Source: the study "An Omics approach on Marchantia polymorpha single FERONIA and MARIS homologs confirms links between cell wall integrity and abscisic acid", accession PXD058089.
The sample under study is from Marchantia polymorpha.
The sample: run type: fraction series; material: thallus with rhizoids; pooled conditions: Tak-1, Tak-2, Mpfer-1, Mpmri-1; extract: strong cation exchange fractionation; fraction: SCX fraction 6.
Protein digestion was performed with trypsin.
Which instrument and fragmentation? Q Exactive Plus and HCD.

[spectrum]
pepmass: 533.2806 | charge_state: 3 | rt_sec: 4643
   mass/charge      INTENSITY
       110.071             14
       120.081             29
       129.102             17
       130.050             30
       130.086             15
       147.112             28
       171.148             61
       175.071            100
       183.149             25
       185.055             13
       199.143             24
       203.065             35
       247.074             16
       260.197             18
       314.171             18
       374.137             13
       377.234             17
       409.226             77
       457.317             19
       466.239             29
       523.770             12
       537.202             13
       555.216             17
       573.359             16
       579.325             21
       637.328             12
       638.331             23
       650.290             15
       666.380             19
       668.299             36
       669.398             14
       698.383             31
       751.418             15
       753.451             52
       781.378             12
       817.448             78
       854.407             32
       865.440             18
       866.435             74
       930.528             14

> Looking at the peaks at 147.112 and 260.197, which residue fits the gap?
It works out to 113.085, which fits leucine or isoleucine (L/I) (residue mass 113.084).

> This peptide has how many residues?
Number of residues: 15.

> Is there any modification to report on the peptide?
Yes (oxidation on M10).

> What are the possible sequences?
DSGASHLIPM[Oxidation]ELALK
Match probability: 0.99

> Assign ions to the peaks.
immonium H at 110.071; y1-H2O at 129.102; y1-NH3 at 130.086; y1 at 147.112; a2 at 175.071; b2-H2O at 185.055; b2 at 203.065; y2 at 260.197; internal ELA at 314.171; internal PM[Oxidation]E at 374.137; y7^2 at 409.226; b6-H2O at 537.202; b6 at 555.216; y5 at 573.359; b7-H2O at 650.290; y13-CH4SO^2 at 666.380; b7 at 668.299; y13^2 at 698.383; y7-CH4SO at 753.451; b8 at 781.378; y7 at 817.448; y8 at 930.528

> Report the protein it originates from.
Phospholipase D (Mp_3g10710, A0AAF6AZG3), residues 542 to 556 (other genes whose proteins hold it: 1).

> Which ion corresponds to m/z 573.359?
The peak at m/z 573.359 is y5: the last 5 residues (ELALK), charge 1+.